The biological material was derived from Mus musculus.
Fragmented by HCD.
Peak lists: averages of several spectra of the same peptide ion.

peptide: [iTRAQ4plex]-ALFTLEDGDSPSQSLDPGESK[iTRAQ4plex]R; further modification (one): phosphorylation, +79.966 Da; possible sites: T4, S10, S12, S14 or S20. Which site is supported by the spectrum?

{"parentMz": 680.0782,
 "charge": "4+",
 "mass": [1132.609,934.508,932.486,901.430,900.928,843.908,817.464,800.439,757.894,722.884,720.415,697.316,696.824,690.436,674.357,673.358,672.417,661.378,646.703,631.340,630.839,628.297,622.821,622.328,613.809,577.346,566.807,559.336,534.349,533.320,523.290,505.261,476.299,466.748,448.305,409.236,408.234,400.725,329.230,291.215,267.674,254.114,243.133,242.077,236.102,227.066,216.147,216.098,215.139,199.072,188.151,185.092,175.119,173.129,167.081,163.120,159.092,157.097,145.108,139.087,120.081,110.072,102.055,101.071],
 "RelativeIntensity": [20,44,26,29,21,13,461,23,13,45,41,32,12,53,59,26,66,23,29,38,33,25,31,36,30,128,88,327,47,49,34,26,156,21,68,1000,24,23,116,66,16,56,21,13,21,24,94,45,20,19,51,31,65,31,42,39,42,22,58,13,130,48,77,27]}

S10 is the modified position, so the peptide reads [iTRAQ4plex]-ALFTLEDGDS[Phospho]PSQSLDPGESK[iTRAQ4plex]R. It is S10, and not S12, that fits y11^2+ at 674.357 and y12^2+ at 722.884. The ion evidence from y9^2+ at 566.807, y11^2+ at 674.357 and y12^2+ at 722.884 matches a modified S10 and not a modification on S14. Localization to S10 is in line with b4 at 577.346, b5 at 690.436 and b7 at 934.508; localization to T4 is not.

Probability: 98%
Labelled peaks:
y6^2+ 409.236
y6 817.464
b4-18 559.336
b3 476.299
Imm-F 120.081
b4 577.346
b2 329.230
b1 216.147
y9^2+ 566.807
Imm-E 102.055
a3 448.305
b5-18 672.417
y1 175.119
y11^2+ 674.357
tag ion 145.108
b5 690.436
a1 188.151
y3 534.349
y12^2+ 722.884
int. SQ 216.098
b7 934.508
int. PS-18 167.081
y5 720.415
y10^2+ M+1 631.340
y10-17^2+ 622.328
y8^2+ 523.290
y10^2+ 630.839
y10-17^2+ M+1 622.821
int. PS 185.092
y16-98^2+ M+1 901.430
Imm-Q 101.071
y7 932.486
int. PSQSLD 628.297
y6-17^2+ 400.725
y6-17 800.439
int. PS-28 157.097
y16-98^2+ 900.928
int. LE 243.133
y7^2+ 466.748
int. TL 215.139
y9 1132.609
y3^2+ 267.674